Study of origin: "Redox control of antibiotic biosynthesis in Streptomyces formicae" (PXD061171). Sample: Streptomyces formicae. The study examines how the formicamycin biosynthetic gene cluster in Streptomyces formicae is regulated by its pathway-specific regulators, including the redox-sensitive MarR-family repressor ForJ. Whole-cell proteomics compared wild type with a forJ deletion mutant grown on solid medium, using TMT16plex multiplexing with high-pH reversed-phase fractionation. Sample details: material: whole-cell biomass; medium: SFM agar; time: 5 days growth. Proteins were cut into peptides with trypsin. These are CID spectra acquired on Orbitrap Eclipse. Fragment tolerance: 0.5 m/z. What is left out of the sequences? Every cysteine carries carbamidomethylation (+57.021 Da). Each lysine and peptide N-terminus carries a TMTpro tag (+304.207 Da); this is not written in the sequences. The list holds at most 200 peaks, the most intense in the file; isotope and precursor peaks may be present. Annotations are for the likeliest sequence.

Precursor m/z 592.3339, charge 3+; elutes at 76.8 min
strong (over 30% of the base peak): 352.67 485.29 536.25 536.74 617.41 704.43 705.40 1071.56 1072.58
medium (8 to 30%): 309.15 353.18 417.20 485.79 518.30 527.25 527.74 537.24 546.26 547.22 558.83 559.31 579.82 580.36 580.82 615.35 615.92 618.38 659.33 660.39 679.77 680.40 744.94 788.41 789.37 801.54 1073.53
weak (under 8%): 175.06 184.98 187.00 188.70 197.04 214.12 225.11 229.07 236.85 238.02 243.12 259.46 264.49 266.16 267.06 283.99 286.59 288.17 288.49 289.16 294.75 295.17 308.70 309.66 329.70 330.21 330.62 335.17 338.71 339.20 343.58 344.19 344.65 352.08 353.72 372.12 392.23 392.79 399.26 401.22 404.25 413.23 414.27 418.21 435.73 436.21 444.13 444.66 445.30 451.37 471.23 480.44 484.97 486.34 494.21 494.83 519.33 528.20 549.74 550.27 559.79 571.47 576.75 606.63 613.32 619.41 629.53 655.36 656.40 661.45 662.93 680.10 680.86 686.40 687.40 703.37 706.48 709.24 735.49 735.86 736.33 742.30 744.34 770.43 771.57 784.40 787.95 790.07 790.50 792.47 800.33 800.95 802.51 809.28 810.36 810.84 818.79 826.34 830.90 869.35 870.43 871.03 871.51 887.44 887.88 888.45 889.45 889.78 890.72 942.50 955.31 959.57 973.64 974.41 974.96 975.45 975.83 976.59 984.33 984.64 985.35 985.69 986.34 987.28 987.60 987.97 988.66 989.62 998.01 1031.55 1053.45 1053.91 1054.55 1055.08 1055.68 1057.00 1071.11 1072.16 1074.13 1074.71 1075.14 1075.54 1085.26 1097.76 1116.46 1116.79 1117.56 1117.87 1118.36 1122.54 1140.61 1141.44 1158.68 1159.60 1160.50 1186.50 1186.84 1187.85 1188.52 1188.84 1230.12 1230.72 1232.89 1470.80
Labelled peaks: 175.06 (y1), 288.17 (y2), 417.20 (y3), 546.26 (y4), 659.33 (y5), 788.41 (y6), 887.44 (y7), 974.41 (y8), 1071.56 (y9), 536.74 (y9++), 1158.68 (y10), 579.82 (y10++), 404.25 (b1), 518.30 (b2), 617.41 (b3), 309.15 (b3++), 704.43 (b4), 352.67 (b4++), 801.54 (b5), 558.83 (b8++), 615.35 (b9++), 679.77 (b10++), 800.95 (b12++), 1054.55 (y9-NH3), 527.25 (y9-H2O++), 871.51 (b6-NH3), 485.29 (b7-H2O++), 418.21 (y3 M+1), 519.33 (b2 M+1), 547.22 (y4 M+1), 618.38 (b3 M+1), 705.40 (b4 M+1), 802.51 (b5 M+1), 1159.60 (y10 M+1)
Putative IDs:
1) VNVSPSVELEELR [almost certain]
Modifications: only the fixed ones; Theoretical neutral mass: 1773.9797 Da; Explained intensity: 53%; Backbone bonds with an ion: 12 of 12; From protein: AAA ATPase forming ring-shaped complexes (arc, A0A291Q4L0); Residues the ladder does not order: none